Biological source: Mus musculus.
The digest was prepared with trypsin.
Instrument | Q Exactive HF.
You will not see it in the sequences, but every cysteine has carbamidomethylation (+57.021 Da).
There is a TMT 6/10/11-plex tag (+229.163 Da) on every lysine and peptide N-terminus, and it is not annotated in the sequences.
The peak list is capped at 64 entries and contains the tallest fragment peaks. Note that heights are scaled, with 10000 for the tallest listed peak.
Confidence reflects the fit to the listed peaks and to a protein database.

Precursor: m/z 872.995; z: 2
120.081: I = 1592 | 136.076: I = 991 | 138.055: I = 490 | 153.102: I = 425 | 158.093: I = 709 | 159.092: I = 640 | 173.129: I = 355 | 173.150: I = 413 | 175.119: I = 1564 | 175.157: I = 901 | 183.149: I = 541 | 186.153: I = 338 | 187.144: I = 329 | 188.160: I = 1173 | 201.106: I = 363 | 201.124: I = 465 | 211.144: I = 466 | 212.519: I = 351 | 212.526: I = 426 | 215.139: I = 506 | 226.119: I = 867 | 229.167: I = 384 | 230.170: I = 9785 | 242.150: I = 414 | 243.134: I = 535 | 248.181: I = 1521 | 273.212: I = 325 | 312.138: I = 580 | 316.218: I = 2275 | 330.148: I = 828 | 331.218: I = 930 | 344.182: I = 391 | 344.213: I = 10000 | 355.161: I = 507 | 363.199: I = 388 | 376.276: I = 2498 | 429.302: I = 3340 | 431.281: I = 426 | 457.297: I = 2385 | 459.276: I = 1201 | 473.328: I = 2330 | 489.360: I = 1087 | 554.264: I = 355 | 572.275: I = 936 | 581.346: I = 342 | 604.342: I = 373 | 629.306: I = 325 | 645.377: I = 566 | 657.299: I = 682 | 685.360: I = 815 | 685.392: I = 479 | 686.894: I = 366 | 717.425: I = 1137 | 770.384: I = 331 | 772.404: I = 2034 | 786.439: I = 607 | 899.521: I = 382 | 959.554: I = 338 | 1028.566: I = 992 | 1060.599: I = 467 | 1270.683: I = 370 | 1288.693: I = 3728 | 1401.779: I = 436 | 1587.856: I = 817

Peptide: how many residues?
13 residues.

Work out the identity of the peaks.
y1+ +R (175.12), y3+ +ST (363.20), y5+ +LQ (604.34), y6+ +L (717.43), y8+ +LE (959.55), y9+ +T (1060.60), y11+ +PM (1288.69), y12+ +I (1401.78), b1+ +N (344.21), b2+ +I (457.30), b4+ +PM (685.39), b5+ +T (786.44), b6+ +L (899.52), b7+ +E (1028.57), y1-NH3+ (158.09), y11-H2O+ (1270.68), a1+ (316.22), a2+ (429.30), internal IP-CO (183.15), internal TL-CO (187.14), internal IP (211.14), internal TL (215.14), internal LQ (242.15), internal LE (243.13), internal PMT-H2O (312.14), internal PMT (330.15), internal TLE (344.18), internal PMTLE (572.28), internal PMTLEL (685.36), whole tag (230.17)

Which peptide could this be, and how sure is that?
NIPMTLELLQSTR, 99%

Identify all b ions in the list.
b1, b2, b4, b5, b6 and b7.

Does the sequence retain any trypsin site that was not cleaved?
Count: 0.